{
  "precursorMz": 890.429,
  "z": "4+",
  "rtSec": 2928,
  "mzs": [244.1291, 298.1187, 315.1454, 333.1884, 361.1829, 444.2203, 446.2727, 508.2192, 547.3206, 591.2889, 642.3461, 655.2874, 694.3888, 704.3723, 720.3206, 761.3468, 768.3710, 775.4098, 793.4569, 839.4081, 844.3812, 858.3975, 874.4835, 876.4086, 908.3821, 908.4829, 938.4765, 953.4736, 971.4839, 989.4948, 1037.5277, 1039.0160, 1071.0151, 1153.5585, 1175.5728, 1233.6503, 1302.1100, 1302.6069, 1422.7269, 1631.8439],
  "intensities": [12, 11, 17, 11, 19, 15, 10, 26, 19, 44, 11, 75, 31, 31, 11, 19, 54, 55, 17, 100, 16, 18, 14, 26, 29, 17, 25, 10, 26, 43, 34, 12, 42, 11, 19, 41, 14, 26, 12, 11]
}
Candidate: EAFDKEGVIWQM(ox)AELGKVDEGGGGTVALFM(ox)ADR (90%)
Explained intensity: 66%
Backbone bonds with an ion: 11 of 32
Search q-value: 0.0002
Protein: M18 family aminopeptidase (lap, B5Y7J5)
Position in protein: 388-420
Taxon: Coprothermobacter proteolyticus
Stretches of unproven order: E1-E6, G7-V8, Q11-G22, G23-T25, A31-R33
Assignments: 839.4081 (y7+), 655.2874 (y5+), 775.4098 (y7-CH4SO+), 768.3710 (y6+), 591.2889 (y5-CH4SO+), 989.4948 (b9+), 704.3723 (y6-CH4SO+), 1302.6069 (b25-NH3++), 971.4839 (b9-H2O+), 508.2192 (y4+), 876.4086 (b8+), 938.4765 (y8+), 1175.5728 (b10+), 361.1829 (y3+), 858.3975 (b8-H2O+), 315.1454 (internal WQ), 444.2203 (y4-CH4SO+), 1302.1100 (b25-H2O++), 874.4835 (y8-CH4SO+), 244.1291 (internal DK), 1153.5585 (y11+), 720.3206 (b6+)

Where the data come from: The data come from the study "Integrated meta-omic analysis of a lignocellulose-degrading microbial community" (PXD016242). Conditions of this sample: organism: SEM1b microbial consortium (Ruminiclostridium thermocellum, Coprothermobacter proteolyticus, Methanothermobacter thermautotrophicus and others); material: cells from culture; medium: spruce cellulose medium; time: 23 h. Proteolysis was carried out with trypsin. Acquisition: HCD on Q Exactive.